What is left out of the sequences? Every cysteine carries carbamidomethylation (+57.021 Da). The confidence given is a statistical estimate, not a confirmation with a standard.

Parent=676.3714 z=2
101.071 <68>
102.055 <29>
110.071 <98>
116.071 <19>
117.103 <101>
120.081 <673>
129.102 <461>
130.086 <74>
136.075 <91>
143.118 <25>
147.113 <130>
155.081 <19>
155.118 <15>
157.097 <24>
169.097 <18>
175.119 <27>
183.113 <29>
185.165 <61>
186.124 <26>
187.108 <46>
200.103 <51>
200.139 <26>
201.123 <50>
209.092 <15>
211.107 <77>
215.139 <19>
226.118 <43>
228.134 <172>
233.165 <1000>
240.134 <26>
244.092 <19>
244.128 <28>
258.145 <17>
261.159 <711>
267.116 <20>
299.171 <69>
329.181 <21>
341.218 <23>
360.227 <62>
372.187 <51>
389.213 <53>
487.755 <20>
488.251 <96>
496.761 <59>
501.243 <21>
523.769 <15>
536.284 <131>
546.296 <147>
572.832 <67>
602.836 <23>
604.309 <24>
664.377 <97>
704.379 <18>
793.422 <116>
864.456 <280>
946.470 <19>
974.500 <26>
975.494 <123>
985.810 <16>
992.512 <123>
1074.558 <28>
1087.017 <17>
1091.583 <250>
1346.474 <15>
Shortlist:
- FIVQAEKFQNK: 99%
Calculated monoisotopic mass: 1350.7296 Da
Mass error: -1.0 ppm
Matched intensity: 83%
Bond coverage: 10 of 10
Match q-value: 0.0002
From protein: Fluoroacetyl-CoA thioesterase (flK, C7GFP3)
Residues: 112-122
Residues the ladder does not order: none
Labelled peaks: 147.113 y1; 389.213 y3; 536.284 y4; 664.377 y5; 793.422 y6; 864.456 y7; 992.512 y8; 496.761 y8++; 602.836 y10++; 261.159 b2; 360.227 b3; 1091.583 b9; 546.296 b9++; 129.102 y1-H2O; 130.086 y1-NH3; 244.128 y2-NH3; 372.187 y3-NH3; 974.500 y8-H2O; 975.494 y8-NH3; 487.755 y8-H2O++; 488.251 y8-NH3++; 1074.558 b9-NH3; 233.165 a2; 200.103 internal-QA; 200.139 internal-VQ-CO; 228.134 internal-VQ; 240.134 internal-EK-H2O; 258.145 internal-EK; 299.171 internal-VQA; 329.181 internal-AEK; 341.218 internal-IVQ; 101.071 Q immonium; 102.055 E immonium; 120.081 F immonium

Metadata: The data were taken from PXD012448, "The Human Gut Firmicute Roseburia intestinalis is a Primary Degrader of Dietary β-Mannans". The specimen is from Roseburia intestinalis L1-82. Recorded for this sample: strain: L1-82; genome: PRJNA30005; medium: YCFA with 0.5% acetylated galactoglucomannan; time: mid-exponential phase. The proteins were cleaved with trypsin. Acquisition details: instrument Q Exactive, fragmentation HCD.